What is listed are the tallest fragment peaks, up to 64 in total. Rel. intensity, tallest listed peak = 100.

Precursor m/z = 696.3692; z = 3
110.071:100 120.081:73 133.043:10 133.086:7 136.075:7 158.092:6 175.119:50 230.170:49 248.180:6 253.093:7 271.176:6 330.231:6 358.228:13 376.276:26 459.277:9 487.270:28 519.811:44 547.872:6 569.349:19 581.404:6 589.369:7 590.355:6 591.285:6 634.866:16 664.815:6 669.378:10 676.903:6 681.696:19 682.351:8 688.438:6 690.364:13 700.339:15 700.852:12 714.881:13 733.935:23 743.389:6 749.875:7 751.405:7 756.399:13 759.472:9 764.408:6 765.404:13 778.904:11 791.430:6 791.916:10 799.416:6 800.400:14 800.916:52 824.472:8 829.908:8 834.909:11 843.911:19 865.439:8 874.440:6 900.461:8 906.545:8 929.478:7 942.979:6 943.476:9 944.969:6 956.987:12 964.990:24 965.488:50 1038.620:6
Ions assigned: none
Rank 1: no peptide assigned

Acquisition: The sample was prepared from Homo sapiens. Conditions of this sample: material: vitreous humor. Proteins were cut into peptides with trypsin. Mass spectrometer: Orbitrap Exploris 480. Fragmentation method: HCD.